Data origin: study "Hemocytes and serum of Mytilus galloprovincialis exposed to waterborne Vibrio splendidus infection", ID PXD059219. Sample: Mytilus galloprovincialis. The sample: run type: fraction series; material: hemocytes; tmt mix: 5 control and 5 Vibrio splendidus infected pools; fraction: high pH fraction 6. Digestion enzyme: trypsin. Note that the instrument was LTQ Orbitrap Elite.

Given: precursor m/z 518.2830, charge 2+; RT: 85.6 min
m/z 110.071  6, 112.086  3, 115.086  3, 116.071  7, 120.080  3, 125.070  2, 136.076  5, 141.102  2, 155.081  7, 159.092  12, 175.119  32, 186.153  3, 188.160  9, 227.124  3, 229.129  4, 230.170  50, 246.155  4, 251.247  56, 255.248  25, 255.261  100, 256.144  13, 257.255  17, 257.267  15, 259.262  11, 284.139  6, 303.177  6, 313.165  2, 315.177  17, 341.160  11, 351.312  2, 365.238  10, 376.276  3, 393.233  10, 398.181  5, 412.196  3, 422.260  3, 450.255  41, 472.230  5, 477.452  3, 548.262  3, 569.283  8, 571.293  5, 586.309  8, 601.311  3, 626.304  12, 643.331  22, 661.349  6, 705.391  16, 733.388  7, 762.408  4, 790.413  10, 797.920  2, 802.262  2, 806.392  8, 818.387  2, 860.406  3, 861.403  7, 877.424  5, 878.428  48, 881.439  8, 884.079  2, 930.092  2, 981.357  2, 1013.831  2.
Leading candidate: (tmt)-YGPWGAR (95%)
Mods: a TMT 6/10/11-plex tag on the N-terminus | Calculated monoisotopic mass: 1034.5501 Da | Bonds covered: 5 of 6 | Organism: Mytilus galloprovincialis
Explained peaks: [(112.086, "immonium R-17"), (136.076, "immonium Y"), (159.092, "immonium W"), (175.119, "y1"), (229.129, "y2-17"), (230.170, "tag ion"), (246.155, "y2"), (303.177, "y3"), (341.160, "internal GPW"), (365.238, "a1"), (393.233, "b1"), (398.181, "internal GPWG"), (412.196, "internal PWGA"), (422.260, "a2"), (450.255, "b2"), (472.230, "y4-17"), (569.283, "y5-17"), (586.309, "y5"), (626.304, "y6-17"), (643.331, "y6"), (705.391, "a4"), (733.388, "b4"), (762.408, "a5"), (790.413, "b5")]